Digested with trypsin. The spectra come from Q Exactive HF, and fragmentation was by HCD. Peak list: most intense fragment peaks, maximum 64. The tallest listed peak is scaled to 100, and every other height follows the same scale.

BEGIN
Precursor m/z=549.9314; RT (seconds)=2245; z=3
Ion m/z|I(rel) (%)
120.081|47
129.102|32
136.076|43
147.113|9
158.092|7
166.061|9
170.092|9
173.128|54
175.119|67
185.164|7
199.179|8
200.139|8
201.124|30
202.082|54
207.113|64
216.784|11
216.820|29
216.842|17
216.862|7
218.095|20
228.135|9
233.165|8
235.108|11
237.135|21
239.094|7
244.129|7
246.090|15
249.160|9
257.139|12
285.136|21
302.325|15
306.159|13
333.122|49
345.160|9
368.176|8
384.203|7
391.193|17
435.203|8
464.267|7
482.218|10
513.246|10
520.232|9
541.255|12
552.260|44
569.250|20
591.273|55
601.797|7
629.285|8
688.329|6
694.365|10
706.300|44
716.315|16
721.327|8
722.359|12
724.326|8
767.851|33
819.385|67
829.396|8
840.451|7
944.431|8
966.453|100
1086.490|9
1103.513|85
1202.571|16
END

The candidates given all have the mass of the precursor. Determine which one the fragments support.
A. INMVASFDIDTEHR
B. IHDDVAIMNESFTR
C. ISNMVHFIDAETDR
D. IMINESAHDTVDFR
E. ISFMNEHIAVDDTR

C

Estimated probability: 99%
Peak assignments: 966.45 is y8, 1103.51 is y9, 175.12 is y1, 819.39 is y7, 591.27 is y5, 173.13 is a2, 202.08 is internal SN, 333.12 is internal SNM, 120.08 is Imm-F, 706.30 is y6, 552.26 is y9++, 767.85 is y13++, 201.12 is b2, 285.14 is internal HF, 237.14 is internal VH, 218.10 is internal NM-CO, 391.19 is y3, 1202.57 is y10, 246.09 is internal NM, 257.14 is internal HF-CO, 513.25 is internal HFID, 482.22 is internal NMVH, 520.23 is y4, 345.16 is internal NMV, 1086.49 is y9-NH3, 724.33 is y12++, 368.18 is internal MVH, 829.40 is b7, 601.80 is y10++, 158.09 is y1-NH3, 384.20 is internal VHF